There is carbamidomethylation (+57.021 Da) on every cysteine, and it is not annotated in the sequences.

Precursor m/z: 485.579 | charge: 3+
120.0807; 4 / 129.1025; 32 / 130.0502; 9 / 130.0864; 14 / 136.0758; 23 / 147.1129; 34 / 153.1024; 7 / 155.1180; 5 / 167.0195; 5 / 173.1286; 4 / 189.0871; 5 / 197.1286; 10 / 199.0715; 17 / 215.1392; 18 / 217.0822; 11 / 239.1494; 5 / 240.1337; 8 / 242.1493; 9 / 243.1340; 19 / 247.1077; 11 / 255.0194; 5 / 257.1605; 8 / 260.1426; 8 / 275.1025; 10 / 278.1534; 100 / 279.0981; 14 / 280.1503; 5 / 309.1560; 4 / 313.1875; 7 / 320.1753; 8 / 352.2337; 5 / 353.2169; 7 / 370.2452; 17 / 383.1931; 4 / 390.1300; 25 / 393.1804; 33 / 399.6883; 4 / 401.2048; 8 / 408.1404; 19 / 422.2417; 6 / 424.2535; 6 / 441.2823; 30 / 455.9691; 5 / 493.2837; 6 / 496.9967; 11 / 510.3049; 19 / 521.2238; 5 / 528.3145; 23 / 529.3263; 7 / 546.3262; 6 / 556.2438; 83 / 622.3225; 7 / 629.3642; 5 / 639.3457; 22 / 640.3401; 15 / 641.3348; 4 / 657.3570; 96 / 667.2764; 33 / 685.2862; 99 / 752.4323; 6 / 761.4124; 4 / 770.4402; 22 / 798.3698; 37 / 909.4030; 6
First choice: KQLASELEYDMK (prob. 0.99)
Modified residues: none
Chemical formula: C63H103N15O22S
Explained intensity: 86%
Source protein: Condensin-2 complex subunit D3 (NCAPD3, P42695)
Protein positions: 1246-1257
Residues whose order the peaks leave open: K1-Q2
Peak labels:
m/z 278.15: y2
m/z 685.29: y5
m/z 657.36: b6
m/z 556.24: y4
m/z 798.37: y6
m/z 147.11: y1
m/z 393.18: y3
m/z 667.28: y5-18
m/z 129.10: y1-18
m/z 441.28: b4
m/z 390.13: int(EYD-18)
m/z 528.31: b5
m/z 136.08: Y immonium
m/z 639.35: b6-18
m/z 770.44: b7
m/z 408.14: int(EYD)
m/z 510.30: b5-18
m/z 243.13: int(EL)
m/z 215.14: int(EL-28)
m/z 370.25: b3
m/z 199.07: int(SE-18)
m/z 130.09: y1-17
m/z 279.10: int(YD)
m/z 217.08: int(SE)
m/z 242.15: int(QL)
m/z 260.14: y2-18
m/z 240.13: b2-17
m/z 257.16: b2
m/z 401.20: int(LASE)
m/z 320.18: b6-18^2
m/z 313.19: int(QLA)
m/z 353.22: b3-17
m/z 909.40: y7-18
m/z 752.43: b7-18
m/z 424.25: b4-17
m/z 521.22: int(LEYD)
m/z 352.23: b3-18
m/z 629.36: a6
m/z 189.09: int(SE-28)
m/z 239.15: b2-18
m/z 120.08: b2-18^2
m/z 399.69: y6^2

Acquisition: Sample origin: Homo sapiens. Precursors were fragmented using HCD.